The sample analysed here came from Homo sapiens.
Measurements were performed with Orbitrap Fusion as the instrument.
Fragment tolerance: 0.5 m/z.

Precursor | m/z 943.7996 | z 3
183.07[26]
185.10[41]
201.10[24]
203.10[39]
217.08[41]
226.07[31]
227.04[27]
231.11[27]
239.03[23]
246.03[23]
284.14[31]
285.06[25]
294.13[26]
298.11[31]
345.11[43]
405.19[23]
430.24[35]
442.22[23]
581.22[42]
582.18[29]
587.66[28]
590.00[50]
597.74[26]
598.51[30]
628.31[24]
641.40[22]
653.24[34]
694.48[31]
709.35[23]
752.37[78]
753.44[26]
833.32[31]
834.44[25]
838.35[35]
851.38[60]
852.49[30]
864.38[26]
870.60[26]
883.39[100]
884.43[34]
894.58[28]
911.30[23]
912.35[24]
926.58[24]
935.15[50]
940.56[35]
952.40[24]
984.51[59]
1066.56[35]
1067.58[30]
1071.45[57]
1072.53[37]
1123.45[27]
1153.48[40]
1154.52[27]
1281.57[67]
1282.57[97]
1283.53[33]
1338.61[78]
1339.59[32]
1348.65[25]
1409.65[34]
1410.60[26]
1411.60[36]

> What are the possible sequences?
HTVEDAVVSQGPEAAGPLSTPQEVSASR(+10) [very strong]

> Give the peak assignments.
883.39	y8
1338.61	y13
752.37	b7
1281.57	y12
851.38	b8
984.51	y9
1071.45	y10
185.10	y1
1072.53	y10 13C
1066.56	b10
430.24	y4
1409.65	y14
884.43	y8 13C
653.24	b6
1339.59	y13 13C
852.49	b8 13C
1123.45	b11
1410.60	y14 13C
753.44	b7 13C
442.22	y8²⁺
239.03	b2
641.40	y12²⁺

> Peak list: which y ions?
y1, y4, y8, y9, y10, y12, y13 and y14.